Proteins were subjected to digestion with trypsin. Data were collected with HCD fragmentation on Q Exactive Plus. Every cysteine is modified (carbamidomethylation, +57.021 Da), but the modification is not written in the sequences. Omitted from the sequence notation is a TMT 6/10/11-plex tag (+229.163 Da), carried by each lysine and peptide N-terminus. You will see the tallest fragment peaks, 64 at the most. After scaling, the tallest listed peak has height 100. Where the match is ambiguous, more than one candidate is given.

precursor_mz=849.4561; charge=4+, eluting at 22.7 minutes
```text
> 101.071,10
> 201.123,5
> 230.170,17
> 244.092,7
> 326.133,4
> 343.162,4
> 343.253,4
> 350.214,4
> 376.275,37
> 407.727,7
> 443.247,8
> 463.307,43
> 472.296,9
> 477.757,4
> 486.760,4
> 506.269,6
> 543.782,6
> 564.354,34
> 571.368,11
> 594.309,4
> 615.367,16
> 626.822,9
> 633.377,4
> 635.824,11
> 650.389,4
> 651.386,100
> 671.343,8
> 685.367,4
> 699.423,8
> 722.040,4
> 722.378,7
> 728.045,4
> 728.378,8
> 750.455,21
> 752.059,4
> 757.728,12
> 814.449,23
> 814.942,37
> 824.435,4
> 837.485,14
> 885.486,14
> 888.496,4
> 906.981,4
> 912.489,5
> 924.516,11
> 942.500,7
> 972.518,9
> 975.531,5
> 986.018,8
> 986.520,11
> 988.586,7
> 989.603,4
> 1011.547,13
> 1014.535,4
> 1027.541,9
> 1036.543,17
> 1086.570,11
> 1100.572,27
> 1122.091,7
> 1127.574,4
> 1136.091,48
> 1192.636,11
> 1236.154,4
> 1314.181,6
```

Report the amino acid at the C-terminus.
Lysine, symbol K.

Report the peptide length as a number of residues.
Peptide length = 30 residues.

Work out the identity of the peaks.
101.071 (imm(Q)) | 201.123 (internal LS) | 230.170 (tag ion) | 244.092 (internal QD) | 343.162 (internal VQD) | 343.253 (b(1)+) | 376.275 (y(1)+) | 463.307 (y(2)+) | 472.296 (b(2)+) | 564.354 (y(3)+) | 571.368 (b(3)+) | 633.377 (y(4)-H2O+) | 651.386 (y(4)+) | 699.423 (b(4)+) | 750.455 (y(5)+) | 814.449 (b(5)+) | 814.942 (b(14)++) | 837.485 (y(6)+) | 885.486 (b(6)+) | 906.981 (b(16)++) | 924.516 (y(7)+) | 942.500 (b(17)++) | 972.518 (b(7)+) | 986.018 (b(18)++) | 986.520 (b(18)++ M+1) | 1011.547 (y(8)+) | 1027.541 (b(19)-H2O++) | 1036.543 (b(19)++) | 1086.570 (b(9)+) | 1100.572 (b(20)++) | 1127.574 (b(21)-NH3++) | 1136.091 (b(21)++) | 1192.636 (b(22)++) | 1236.154 (b(23)++) | 1314.181 (b(25)-H2O++)

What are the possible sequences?
IEVQDASGGTTALRPSASTQALSSSVSTSK
Certainty: 99%

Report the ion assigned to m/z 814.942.
m/z 814.942, ion b(14)++, the first 14 residues (IEVQDASGGTTALR), charge 2+.

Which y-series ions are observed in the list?
y1, y2, y3, y4, y5, y6, y7 and y8.

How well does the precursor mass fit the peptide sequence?
A theoretical m/z of 849.4571 puts the error at -1.2 ppm.

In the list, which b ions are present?
b1, b2, b3, b4, b5, b6, b7, b9, b14, b16, b17, b18, b19, b20, b21, b22 and b23.